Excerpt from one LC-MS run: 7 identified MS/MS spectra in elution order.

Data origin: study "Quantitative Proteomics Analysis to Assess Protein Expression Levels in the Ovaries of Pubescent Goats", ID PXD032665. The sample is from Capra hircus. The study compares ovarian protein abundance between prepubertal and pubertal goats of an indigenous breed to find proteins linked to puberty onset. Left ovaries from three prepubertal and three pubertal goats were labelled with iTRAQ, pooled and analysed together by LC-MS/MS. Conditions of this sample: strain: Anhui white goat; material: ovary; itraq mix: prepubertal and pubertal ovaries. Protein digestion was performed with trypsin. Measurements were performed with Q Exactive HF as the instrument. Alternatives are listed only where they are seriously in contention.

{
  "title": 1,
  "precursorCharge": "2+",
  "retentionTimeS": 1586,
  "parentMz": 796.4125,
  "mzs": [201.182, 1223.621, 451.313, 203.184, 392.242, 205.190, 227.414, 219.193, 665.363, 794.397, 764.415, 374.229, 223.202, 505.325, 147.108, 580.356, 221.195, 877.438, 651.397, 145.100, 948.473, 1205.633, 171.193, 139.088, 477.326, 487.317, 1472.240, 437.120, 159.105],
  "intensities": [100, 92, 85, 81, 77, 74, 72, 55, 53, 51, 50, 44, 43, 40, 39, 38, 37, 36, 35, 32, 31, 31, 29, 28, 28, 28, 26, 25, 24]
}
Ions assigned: 451.313 y1 +K[iTRAQ8plex], 580.356 y2 +E, 651.397 y3 +A, 392.242 b1 +[iTRAQ8plex]-S, 505.325 b2 +L, 794.397 b4 +C[Carbamidomethyl]E, 487.317 b2-H2O, 877.438 b5-CH4SO, 948.473 b6-CH4SO, 477.326 a2, 764.415 precursor-CH4SO^2
Match: [iTRAQ8plex]-SLC[Carbamidomethyl]EM[Oxidation]AEK[iTRAQ8plex]
P(correct): 99%
Runners-up: nothing close

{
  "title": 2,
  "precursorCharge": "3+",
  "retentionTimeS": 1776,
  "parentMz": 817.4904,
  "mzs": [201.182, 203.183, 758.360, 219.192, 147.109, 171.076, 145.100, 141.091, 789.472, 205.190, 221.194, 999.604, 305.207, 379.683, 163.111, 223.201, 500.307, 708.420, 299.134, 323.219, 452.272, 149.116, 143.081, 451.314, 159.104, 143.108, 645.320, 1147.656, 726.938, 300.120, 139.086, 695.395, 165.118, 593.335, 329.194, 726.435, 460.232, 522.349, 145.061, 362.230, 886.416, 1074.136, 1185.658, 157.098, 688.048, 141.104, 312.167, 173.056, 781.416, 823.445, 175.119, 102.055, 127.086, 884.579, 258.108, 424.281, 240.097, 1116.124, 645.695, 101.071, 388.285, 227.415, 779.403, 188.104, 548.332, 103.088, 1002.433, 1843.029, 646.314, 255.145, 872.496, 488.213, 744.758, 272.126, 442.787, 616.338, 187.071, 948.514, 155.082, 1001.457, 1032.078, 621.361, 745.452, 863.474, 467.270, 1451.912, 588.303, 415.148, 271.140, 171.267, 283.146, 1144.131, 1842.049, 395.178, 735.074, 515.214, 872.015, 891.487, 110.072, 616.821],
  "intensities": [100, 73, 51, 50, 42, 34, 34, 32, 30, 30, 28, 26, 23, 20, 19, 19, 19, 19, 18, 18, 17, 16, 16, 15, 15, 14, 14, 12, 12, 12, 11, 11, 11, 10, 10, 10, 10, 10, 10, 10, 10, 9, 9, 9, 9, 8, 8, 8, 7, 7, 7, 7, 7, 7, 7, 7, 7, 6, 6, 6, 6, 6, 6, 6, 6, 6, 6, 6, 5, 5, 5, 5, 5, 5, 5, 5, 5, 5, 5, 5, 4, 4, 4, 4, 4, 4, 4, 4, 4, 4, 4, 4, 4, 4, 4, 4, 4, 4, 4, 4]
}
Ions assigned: 451.314 y1 +K[iTRAQ8plex], 522.349 y2 +A, 708.420 y4 +GE, 823.445 y5 +D, 726.435 y8^2 +PVK[iTRAQ8plex], 884.579 b2 +[iTRAQ8plex]-FK[iTRAQ8plex], 442.787 b2^2, 999.604 b3 +D, 500.307 b3^2, 872.015 b7^2, 424.281 a1, 102.055 imm(E), 726.938 y8^2 13C
Match: [iTRAQ8plex]-FK[iTRAQ8plex]DPVK[iTRAQ8plex]DGEAK[iTRAQ8plex]
P(correct): 90%
Runners-up: nothing close

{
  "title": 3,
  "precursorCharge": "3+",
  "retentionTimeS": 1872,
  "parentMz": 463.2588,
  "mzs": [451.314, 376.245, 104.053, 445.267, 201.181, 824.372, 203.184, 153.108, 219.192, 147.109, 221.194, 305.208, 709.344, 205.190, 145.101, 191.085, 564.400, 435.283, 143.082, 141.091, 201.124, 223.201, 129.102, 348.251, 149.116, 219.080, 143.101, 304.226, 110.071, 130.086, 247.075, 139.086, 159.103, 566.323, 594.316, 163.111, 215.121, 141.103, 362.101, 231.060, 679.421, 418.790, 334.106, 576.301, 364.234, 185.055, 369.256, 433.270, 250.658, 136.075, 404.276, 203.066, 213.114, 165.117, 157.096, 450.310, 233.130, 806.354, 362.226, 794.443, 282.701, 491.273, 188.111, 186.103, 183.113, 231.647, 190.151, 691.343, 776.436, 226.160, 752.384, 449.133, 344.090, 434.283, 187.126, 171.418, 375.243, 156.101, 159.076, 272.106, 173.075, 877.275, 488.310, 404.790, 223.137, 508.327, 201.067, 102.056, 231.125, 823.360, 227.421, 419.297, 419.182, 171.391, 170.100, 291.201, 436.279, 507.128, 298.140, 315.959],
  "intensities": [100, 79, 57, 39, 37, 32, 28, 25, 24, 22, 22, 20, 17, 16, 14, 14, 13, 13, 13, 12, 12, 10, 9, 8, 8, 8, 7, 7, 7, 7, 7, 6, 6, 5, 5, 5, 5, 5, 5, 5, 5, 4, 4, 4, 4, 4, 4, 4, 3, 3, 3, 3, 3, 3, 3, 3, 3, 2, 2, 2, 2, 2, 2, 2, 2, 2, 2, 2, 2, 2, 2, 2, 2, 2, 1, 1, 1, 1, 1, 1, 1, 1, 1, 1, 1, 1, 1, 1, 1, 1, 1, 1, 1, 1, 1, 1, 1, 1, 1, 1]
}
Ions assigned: 451.314 y1 +K[iTRAQ8plex], 226.160 y1^2, 564.400 y2 +L, 282.701 y2^2, 679.421 y3 +D, 794.443 y4 +D, 376.245 b1 +[iTRAQ8plex]-A, 594.316 b3 +SM, 709.344 b4 +D, 824.372 b5 +D, 434.283 y1-NH3, 776.436 y4-H2O, 445.267 b2-H2O, 576.301 b3-H2O, 806.354 b5-H2O, 348.251 a1, 435.283 a2, 566.323 a3, 203.066 int. DD-CO, 231.060 int. DD, 104.053 imm(M), 305.208 whole tag
Match: [iTRAQ8plex]-ASMDDLK[iTRAQ8plex]
P(correct): 95%
Runners-up: nothing close

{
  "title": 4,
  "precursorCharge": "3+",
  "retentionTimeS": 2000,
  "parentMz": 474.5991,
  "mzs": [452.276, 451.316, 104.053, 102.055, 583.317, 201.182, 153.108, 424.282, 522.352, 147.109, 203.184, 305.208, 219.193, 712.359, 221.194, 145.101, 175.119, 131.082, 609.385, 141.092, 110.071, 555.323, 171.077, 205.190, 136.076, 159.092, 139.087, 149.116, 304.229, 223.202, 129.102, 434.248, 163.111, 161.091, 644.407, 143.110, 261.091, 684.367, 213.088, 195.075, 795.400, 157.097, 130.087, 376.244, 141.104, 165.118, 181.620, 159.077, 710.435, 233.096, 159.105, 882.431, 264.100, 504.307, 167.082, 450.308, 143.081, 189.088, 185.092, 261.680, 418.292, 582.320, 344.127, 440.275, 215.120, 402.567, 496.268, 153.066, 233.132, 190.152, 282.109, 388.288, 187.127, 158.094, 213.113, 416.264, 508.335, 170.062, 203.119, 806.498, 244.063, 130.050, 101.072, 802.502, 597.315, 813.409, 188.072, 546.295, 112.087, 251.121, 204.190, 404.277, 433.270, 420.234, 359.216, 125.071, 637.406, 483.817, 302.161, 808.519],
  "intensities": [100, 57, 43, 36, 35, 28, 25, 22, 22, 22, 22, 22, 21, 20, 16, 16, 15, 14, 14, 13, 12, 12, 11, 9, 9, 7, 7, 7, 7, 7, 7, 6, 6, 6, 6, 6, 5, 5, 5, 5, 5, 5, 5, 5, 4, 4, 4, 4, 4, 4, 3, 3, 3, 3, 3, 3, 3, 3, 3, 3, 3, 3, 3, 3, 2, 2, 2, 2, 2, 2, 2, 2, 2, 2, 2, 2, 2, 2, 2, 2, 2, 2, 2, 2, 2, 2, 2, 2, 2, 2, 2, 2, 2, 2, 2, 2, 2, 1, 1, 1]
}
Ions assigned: 451.316 y1 +K[iTRAQ8plex], 522.352 y2 +A, 261.680 y2^2, 609.385 y3 +S, 710.435 y4 +T, 452.276 b1 +[iTRAQ8plex]-F, 583.317 b2 +M, 712.359 b3 +E, 813.409 b4 +T, 795.400 b4-H2O, 882.431 b5-H2O, 424.282 a1, 555.323 a2, 684.367 a3, 131.082 int. SA-CO, 159.077 int. SA, 161.091 int. TS-CO, 171.077 int. TS-H2O, 189.088 int. TS, 233.096 int. ME-CO, 261.091 int. ME, 102.055 imm(E), 104.053 imm(M)
Match: [iTRAQ8plex]-FMETSAK[iTRAQ8plex]
P(correct): 98%
Runners-up: nothing close

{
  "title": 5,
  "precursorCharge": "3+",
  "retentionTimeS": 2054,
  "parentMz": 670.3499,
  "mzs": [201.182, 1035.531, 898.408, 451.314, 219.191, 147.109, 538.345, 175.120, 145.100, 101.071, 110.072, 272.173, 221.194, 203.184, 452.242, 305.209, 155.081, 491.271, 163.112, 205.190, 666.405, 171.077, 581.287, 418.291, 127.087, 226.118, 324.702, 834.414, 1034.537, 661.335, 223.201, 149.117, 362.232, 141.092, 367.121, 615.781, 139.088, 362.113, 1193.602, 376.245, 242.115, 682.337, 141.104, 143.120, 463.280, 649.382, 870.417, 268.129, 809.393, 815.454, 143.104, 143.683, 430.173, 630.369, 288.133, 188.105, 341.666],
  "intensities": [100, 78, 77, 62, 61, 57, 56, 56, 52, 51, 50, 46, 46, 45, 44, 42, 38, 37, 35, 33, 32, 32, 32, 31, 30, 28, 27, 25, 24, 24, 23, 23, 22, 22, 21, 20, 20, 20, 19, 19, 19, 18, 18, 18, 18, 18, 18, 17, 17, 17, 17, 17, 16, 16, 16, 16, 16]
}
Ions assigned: 451.314 y1 +K[iTRAQ8plex], 538.345 y2 +S, 666.405 y3 +Q, 452.242 b1 +[iTRAQ8plex]-M[Oxidation], 581.287 b2 +E, 682.337 b3 +T, 898.408 b5 +SE, 649.382 y3-NH3, 324.702 y3-H2O^2, 834.414 b5-CH4SO, 870.417 a5, 101.071 imm(Q), 305.209 whole tag
Match: [iTRAQ8plex]-M[Oxidation]ETSEFQGLQSK[iTRAQ8plex]
P(correct): 99%
Runners-up: nothing close

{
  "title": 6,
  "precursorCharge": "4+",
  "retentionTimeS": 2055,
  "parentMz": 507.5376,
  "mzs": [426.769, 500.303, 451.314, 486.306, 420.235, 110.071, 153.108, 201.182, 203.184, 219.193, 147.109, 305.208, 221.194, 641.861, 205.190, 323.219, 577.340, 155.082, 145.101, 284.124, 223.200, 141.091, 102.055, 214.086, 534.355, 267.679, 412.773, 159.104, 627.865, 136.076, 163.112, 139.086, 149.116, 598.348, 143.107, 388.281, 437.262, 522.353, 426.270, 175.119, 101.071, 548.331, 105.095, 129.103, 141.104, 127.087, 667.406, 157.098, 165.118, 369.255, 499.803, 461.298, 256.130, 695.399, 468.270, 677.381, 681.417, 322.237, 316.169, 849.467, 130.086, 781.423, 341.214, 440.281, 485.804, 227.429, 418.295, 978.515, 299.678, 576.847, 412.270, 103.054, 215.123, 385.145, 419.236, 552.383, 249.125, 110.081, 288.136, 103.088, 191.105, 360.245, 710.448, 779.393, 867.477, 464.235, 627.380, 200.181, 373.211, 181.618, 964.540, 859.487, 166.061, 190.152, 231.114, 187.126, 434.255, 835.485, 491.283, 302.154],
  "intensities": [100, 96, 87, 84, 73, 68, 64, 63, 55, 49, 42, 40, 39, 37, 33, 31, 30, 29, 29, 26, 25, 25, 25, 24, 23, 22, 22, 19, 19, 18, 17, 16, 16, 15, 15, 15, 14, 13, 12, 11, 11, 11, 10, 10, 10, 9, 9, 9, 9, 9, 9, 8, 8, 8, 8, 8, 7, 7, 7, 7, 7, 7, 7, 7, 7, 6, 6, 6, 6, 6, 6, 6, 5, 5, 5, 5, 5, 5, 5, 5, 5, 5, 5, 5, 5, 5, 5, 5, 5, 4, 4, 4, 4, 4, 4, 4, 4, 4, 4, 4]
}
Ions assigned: 451.314 y1 +K[iTRAQ8plex], 598.348 y2 +M[Oxidation], 299.678 y2^2, 373.211 y3^2 +F, 420.235 b1 +[iTRAQ8plex]-D, 426.769 b2^2 +K[iTRAQ8plex], 500.303 b3^2 +F, 577.340 b5^2 +PG, 641.861 b6^2 +E, 534.355 y2-CH4SO, 267.679 y2-CH4SO^2, 681.417 y3-CH4SO, 341.214 y3-CH4SO^2, 867.477 y5-CH4SO, 102.055 imm(E), 305.208 whole tag
Match: [iTRAQ8plex]-DK[iTRAQ8plex]FPGEFM[Oxidation]K[iTRAQ8plex]
P(correct): 99%
Runners-up: nothing close

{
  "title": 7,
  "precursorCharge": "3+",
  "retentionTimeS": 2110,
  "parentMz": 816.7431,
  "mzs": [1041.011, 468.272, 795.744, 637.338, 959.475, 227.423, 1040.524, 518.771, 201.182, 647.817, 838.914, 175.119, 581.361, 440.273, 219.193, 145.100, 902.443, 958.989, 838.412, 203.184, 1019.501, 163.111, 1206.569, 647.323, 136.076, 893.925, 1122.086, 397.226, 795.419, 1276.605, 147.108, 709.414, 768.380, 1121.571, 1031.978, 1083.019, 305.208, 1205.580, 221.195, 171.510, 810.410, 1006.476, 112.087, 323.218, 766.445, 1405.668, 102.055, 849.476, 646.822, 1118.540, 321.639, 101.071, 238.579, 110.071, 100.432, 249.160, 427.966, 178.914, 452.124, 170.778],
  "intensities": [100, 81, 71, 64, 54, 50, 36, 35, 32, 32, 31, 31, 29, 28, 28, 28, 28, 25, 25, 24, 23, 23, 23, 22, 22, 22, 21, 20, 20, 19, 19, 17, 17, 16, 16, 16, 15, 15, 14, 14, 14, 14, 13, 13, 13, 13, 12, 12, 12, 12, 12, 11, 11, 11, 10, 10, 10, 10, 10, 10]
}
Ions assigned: 175.119 y1 +R, 637.338 y7, 397.226 y8^2 +R, 518.771 y11^2 +GGE, 647.323 y14^2 +AGE, 768.380 y16^2 +LE, 468.272 b1 +[iTRAQ8plex]-Y, 581.361 b2 +L, 709.414 b3 +Q, 766.445 b4 +G, 1019.501 y11-NH3, 1205.580 y13-NH3, 1276.605 y14-NH3, 1405.668 y15-NH3, 849.476 b5-CH4SO, 440.273 a1, 795.419 precursor-CH4SO^3, 101.071 imm(Q), 102.055 imm(E), 112.087 imm(R-NH3), 136.076 imm(Y)
Match: [iTRAQ8plex]-YLQGM[Oxidation]LEAGEGGERPGPGGPR
P(correct): 99%
Runners-up: nothing close